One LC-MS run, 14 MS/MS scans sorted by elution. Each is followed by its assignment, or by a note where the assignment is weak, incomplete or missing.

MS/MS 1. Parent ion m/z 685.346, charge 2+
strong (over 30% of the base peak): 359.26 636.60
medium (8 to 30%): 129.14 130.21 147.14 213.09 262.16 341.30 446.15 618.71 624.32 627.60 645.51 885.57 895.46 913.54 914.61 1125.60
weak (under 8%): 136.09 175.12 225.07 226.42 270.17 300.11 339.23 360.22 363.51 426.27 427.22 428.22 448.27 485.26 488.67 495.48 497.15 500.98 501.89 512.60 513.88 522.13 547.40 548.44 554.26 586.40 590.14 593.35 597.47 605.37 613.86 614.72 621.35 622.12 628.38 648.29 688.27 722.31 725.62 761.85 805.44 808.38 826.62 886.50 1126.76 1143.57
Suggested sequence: RLS[Phospho]SVVTTSPDK [moderate, 70%]; alternatively RLSS[Phospho]VVTTSPDK [very weak, 30%]
Positional isomers that this scan does not fully resolve.
Annotation under the best match:
147.14,y1
262.16,y2
359.26,y3
446.15,y4
547.40,y5
648.29,y6
270.17,b2
722.31,b6
341.30,y3-H2O
339.23,b3-H3PO4
426.27,b4-H3PO4
605.37,b5-H2O
624.32,b6-H3PO4
805.44,b7-H2O
826.62,b8-H3PO4
913.54,b9-H3PO4
1125.60,b11-H3PO4
129.14,a1 or y1-H2O
636.60,prec-H3PO4 2+
360.22,y3 isotope
914.61,b9-H3PO4 isotope
1126.76,b11-H3PO4 isotope

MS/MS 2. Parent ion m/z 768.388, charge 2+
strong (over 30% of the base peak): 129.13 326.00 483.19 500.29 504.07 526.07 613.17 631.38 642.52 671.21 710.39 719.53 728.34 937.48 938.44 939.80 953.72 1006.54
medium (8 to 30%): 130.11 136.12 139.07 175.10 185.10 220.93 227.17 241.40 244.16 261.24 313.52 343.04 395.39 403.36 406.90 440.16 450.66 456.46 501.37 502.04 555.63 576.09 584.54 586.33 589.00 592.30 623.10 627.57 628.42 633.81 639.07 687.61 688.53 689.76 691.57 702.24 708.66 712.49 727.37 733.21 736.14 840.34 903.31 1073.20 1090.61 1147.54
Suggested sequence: KTTTS[Phospho]PINIPGGNR [moderate, 75%]; alternatively KT[Phospho]TTSPINIPGGNR [very weak, 10%]; alternatively KTTT[Phospho]SPINIPGGNR [very weak, 10%]; alternatively KTT[Phospho]TSPINIPGGNR [very weak, 5%]
Positional isomers that this scan does not fully resolve.
Annotation under the best match:
175.10,y1
403.36,y4
500.29,y5
613.17,y6
727.37,y7
840.34,y8
937.48,y9
1006.54,y10-H3PO4
504.07,y10-H3PO4 2+
719.53,prec-H3PO4 2+
938.44,y9 isotope

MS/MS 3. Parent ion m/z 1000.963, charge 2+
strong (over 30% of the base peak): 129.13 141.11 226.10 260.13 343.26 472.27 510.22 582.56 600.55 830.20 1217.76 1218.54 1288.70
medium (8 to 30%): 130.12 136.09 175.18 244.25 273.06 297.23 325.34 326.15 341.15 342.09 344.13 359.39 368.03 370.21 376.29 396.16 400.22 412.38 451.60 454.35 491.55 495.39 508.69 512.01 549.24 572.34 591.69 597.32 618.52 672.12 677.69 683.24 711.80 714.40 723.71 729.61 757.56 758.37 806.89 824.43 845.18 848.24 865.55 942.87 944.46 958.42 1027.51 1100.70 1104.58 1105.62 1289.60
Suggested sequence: SSS[Phospho]VSNAALC[Carbamidomethyl]NTEKPDLK [moderate, 75%]; alternatively SSSVS[Phospho]NAALC[Carbamidomethyl]NTEKPDLK [very weak, 10%]; alternatively S[Phospho]SSVSNAALC[Carbamidomethyl]NTEKPDLK [very weak, 10%]; alternatively SS[Phospho]SVSNAALC[Carbamidomethyl]NTEKPDLK [very weak, 5%]
Positional isomers that this scan does not fully resolve.
Annotation under the best match:
260.13,y2
472.27,y4
600.55,y5
729.61,y6
944.46,y8
1104.58,y9
1217.76,y10
1288.70,y11
175.18,b2
342.09,b3
129.13,y1-H2O
454.35,y4-H2O
244.25,b3-H3PO4
343.26,b4-H3PO4
510.22,b5-H2O
830.20,y7 or y15 2+
1105.62,y9 isotope
1289.60,y11 isotope

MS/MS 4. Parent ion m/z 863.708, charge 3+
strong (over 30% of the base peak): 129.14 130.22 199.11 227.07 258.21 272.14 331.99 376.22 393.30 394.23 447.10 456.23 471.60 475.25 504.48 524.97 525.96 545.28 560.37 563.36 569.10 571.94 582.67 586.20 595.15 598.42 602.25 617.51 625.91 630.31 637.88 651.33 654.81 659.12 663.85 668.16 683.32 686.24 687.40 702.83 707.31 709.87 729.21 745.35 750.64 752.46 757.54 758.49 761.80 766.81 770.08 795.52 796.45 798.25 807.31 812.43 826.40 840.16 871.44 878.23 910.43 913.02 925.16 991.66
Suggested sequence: RGQTNEANS[Phospho]DSDNEQGVFLDGQK [weak, 45%]; alternatively RGQTNEANSDS[Phospho]DNEQGVFLDGQK [weak, 45%]
Positional isomers that this scan does not fully resolve.
Annotation under the best match:
447.10,y4
560.37,y5
707.31,y6
991.66,y9
871.44,b8
571.94,b11-H3PO4 2+
129.14,a1 or y1-H2O
686.24,b6 or b13-H3PO4 2+

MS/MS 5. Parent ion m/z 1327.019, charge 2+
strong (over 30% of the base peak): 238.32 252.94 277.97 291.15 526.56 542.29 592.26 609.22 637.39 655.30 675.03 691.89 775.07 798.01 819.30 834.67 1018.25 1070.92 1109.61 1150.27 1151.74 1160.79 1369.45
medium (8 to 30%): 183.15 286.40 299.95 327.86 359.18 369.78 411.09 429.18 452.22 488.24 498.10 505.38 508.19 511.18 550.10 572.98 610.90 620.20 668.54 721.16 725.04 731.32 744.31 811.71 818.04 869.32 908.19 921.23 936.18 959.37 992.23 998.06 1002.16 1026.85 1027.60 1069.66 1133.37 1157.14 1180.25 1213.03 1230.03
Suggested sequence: LLS[Phospho]DDEYEDDNNNDSTNNDKDK [moderate, 70%]; alternatively LLSDDEY[Phospho]EDDNNNDSTNNDKDK [very weak, 15%]; alternatively another sequence or form [very weak, 15%]
Positional isomers that this scan does not fully resolve.
Annotation under the best match:
505.38,y4
834.67,y7
1160.79,b9
526.56,b5-H3PO4
1027.60,b8-H2O

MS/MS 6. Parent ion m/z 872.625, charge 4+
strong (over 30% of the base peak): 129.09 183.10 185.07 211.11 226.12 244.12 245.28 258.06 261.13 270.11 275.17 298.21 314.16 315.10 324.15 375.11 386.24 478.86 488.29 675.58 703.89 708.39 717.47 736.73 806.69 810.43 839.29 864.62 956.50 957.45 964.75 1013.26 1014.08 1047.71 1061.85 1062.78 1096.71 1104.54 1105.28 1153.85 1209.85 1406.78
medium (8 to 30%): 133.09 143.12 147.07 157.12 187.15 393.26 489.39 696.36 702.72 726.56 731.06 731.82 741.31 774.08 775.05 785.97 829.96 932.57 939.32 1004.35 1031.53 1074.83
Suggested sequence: AADQADESS[Phospho]PLLSPSNS[Phospho]NHPSEHPQQDLNNK [very weak, 35%]; alternatively AADQADESSPLLS[Phospho]PSNS[Phospho]NHPSEHPQQDLNNK [very weak, 20%]; alternatively AADQADESS[Phospho]PLLSPS[Phospho]NSNHPSEHPQQDLNNK [very weak, 10%]; alternatively AADQADES[Phospho]SPLLSPSNS[Phospho]NHPSEHPQQDLNNK [very weak, 10%]; alternatively another sequence or form [very weak, 25%]
Positional isomers that this scan does not fully resolve.
Annotation under the best match:
147.07,y1
261.13,y2
375.11,y3
488.29,y4
956.50,y8
1406.78,y12
703.89,y12 2+
1061.85,y18 2+
708.39,y18 3+
1105.28,y19 2+
143.12,b2
258.06,b3
386.24,b4
129.09,y1-H2O
939.32,y8-NH3
1004.35,y17-H2O 2+
726.56,b15-H3PO4 2+
775.05,y20 3+ or b15 2+
1013.26,y17 2+ or y18-H3PO4 2+
957.45,y8 isotope

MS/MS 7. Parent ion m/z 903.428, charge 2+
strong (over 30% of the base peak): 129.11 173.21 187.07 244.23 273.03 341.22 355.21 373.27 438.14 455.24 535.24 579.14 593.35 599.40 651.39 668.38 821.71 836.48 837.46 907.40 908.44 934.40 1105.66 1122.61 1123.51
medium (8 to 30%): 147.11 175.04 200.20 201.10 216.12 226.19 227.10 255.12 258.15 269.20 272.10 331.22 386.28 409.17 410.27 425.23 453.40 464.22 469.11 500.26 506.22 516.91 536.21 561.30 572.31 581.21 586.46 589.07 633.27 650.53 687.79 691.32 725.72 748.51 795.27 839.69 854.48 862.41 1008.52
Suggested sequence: SLGTNINTAPAS[Phospho]PEEPK [very strong, 99%]
Annotation:
147.11,y1
244.23,y2
373.27,y3
599.40,y5
934.40,y8
201.10,b2
258.15,b3
586.46,b6
129.11,y1-H2O
226.19,y2-H2O
668.38,y6-H3PO4
836.48,y8-H3PO4
1008.52,y10-H3PO4
1122.61,y11-H3PO4
341.22,b4-H2O
455.24,b5-H2O
173.21,a2
331.22,a4
1123.51,y11-H3PO4 isotope

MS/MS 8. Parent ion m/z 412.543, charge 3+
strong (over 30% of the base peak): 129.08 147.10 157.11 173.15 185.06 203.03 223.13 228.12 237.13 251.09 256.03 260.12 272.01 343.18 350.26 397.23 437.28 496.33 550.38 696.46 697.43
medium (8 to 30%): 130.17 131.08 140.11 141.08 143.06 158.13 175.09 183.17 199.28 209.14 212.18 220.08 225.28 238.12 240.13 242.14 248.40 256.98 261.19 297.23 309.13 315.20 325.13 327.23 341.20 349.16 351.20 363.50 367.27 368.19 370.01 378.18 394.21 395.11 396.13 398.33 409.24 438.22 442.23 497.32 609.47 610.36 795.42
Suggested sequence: SDS[Phospho]AVSIVHLK [moderate, 65%]; alternatively S[Phospho]DSAVSIVHLK [very weak, 35%]
Positional isomers that this scan does not fully resolve.
Annotation under the best match:
147.10,y1
260.12,y2
397.23,y3
199.28,y3 2+
496.33,y4
609.47,y5
696.46,y6
795.42,y7
203.03,b2
370.01,b3
129.08,y1-H2O
242.14,y2-H2O
185.06,b2-H2O
272.01,b3-H3PO4
343.18,b4-H3PO4
442.23,b5-H3PO4
175.09,a2
497.32,y4 isotope
697.43,y6 isotope

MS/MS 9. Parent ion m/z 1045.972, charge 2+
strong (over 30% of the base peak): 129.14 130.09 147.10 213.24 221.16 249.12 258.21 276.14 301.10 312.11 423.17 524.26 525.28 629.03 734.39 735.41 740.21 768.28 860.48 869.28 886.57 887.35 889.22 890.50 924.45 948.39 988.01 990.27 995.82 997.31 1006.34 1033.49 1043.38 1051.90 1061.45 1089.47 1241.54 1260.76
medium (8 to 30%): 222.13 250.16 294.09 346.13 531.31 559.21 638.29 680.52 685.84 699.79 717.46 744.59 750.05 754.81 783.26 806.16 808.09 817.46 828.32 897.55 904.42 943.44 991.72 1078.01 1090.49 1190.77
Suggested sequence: KGDEESGADTVTS[Phospho]PITFEK [strong, 95%]
Annotation:
147.10,y1
276.14,y2
423.17,y3
524.26,y4
734.39,y6
301.10,b3
559.21,b5
889.22,b9
990.27,b10
1089.47,b11
129.14,y1-H2O
717.46,y6-NH3
904.42,y8-H3PO4
685.84,y12-H2O 2+
531.31,a5
997.31,prec-H3PO4 2+
525.28,y4 isotope
735.41,y6 isotope
1090.49,b11 isotope

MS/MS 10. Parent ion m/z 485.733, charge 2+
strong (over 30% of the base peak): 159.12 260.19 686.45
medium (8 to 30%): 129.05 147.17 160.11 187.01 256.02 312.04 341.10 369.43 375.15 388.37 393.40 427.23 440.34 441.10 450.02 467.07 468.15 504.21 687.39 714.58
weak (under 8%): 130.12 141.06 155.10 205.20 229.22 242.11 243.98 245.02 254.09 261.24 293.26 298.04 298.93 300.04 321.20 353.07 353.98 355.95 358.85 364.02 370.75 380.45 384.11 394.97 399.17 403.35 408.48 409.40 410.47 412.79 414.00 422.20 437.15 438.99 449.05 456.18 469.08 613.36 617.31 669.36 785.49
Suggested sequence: SVS[Phospho]LEDLK [strong, 95%]
Annotation:
147.17,y1
260.19,y2
375.15,y3
504.21,y4
617.31,y5
187.01,b2
353.98,b3
467.07,b4
129.05,y1-H2O
242.11,y2-H2O
686.45,y6-H3PO4
785.49,y7-H3PO4
393.40,y7-H3PO4 2+
256.02,b3-H3PO4
449.05,b4-H2O
613.36,b6-H3PO4
159.12,a2
687.39,y6-H3PO4 isotope

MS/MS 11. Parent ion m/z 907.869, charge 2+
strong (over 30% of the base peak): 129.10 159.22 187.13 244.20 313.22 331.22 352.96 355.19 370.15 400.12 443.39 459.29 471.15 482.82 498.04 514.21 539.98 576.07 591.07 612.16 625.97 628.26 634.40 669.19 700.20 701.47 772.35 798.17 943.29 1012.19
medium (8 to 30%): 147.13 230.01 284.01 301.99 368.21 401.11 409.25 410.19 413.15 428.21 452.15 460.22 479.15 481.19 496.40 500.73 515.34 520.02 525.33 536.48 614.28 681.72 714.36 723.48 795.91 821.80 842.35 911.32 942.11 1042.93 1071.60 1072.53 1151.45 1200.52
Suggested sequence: GSGEDAEEELWNS[Phospho]PSK [strong, 85%]; alternatively GSGEDAEEELWNSPS[Phospho]K [very weak, 10%]
Positional isomers that this scan does not fully resolve.
Annotation under the best match:
147.13,y1
331.22,y3
498.04,y4
612.16,y5
798.17,y6
911.32,y7
129.10,y1-H2O
400.12,y4-H3PO4
481.19,y4-NH3
514.21,y5-H3PO4
700.20,y6-H3PO4
1071.60,y9-H3PO4
1151.45,y9-H2O
536.48,y9-H3PO4 2+
1200.52,y10-H3PO4
428.21,b5-H2O
628.26,b7-H2O
159.22,imm(W)
401.11,y4-H3PO4 isotope
515.34,y5-H3PO4 isotope

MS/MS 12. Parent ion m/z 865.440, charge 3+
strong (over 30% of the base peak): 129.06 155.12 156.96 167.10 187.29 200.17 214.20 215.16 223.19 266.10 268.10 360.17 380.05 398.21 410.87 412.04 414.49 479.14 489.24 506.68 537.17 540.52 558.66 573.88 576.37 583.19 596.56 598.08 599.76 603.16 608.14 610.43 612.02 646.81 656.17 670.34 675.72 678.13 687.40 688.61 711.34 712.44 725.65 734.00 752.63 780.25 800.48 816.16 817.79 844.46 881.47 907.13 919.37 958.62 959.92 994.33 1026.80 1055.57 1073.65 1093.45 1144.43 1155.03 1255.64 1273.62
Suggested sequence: KSS[Phospho]ISSQGAPSVLQADGTISPNLTR [very weak, 25%]; alternatively KSSIS[Phospho]SQGAPSVLQADGTISPNLTR [very weak, 20%]; alternatively KS[Phospho]SISSQGAPSVLQADGTISPNLTR [very weak, 15%]; alternatively KSSISS[Phospho]QGAPSVLQADGTISPNLTR [very weak, 15%]; alternatively another sequence or form [very weak, 25%]
Positional isomers that this scan does not fully resolve.
Annotation under the best match:
687.40,y6
800.48,y7
958.62,y9
1073.65,y10
583.19,b5
670.34,b6
712.44,b15-H3PO4 2+

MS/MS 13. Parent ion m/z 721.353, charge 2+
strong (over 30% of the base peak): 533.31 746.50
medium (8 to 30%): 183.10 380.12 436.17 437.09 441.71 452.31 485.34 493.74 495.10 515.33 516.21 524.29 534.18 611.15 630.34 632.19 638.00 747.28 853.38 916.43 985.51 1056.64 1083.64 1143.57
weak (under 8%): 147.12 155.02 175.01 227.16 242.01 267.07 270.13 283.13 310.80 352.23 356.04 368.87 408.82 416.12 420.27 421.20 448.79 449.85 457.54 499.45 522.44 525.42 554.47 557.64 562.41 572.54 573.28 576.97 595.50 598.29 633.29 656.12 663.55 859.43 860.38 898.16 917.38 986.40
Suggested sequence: LSSAS[Phospho]GLNVPGGFR [moderate, 80%]; alternatively LS[Phospho]SASGLNVPGGFR [very weak, 10%]; alternatively LSS[Phospho]ASGLNVPGGFR [very weak, 5%]
Positional isomers that this scan does not fully resolve.
Annotation under the best match:
175.01,y1
436.17,y4
533.31,y5
632.19,y6
746.50,y7
859.43,y8
916.43,y9
1083.64,y10
515.33,y5-H2O
985.51,y10-H3PO4
1056.64,y11-H3PO4
1143.57,y12-H3PO4
183.10,b2-H2O
270.13,b3-H2O
485.34,b6-H3PO4
598.29,b7-H3PO4
534.18,y5 isotope
633.29,y6 isotope
917.38,y9 isotope
986.40,y10-H3PO4 isotope

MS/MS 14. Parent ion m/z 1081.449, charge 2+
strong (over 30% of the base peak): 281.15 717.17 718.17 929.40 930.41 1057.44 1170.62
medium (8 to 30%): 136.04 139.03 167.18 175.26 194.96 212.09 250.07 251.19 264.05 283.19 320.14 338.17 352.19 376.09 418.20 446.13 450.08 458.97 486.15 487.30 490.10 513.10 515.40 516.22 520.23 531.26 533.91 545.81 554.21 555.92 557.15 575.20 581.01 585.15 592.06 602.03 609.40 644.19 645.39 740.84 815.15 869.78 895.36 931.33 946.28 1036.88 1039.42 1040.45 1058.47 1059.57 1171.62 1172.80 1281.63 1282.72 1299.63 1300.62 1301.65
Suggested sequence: SYS[Phospho]PNAYEIQPDYSEYR [strong, 95%]
Annotation:
175.26,y1
338.17,y2
554.21,y4
717.17,y5
929.40,y7
1057.44,y8
1170.62,y9
1299.63,y10
251.19,b2
418.20,b3
1039.42,y8-H2O
1040.45,y8-NH3
1281.63,y10-H2O
320.14,b3-H3PO4
531.26,b5-H3PO4
136.04,imm(Y)
718.17,y5 isotope
930.41,y7 isotope
1058.47,y8 isotope
1171.62,y9 isotope
1282.72,y10-H2O isotope
1300.62,y10 isotope

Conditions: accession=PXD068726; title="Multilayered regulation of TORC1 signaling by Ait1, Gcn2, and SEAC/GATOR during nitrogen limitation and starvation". Species sampled: Saccharomyces cerevisiae. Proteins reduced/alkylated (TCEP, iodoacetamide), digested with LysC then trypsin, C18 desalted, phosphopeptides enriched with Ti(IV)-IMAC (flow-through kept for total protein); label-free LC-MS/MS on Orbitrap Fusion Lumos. The digesting enzyme was trypsin. MS instrument: Orbitrap Fusion Lumos. The fragment scans are low resolution (about ±0.5 m/z).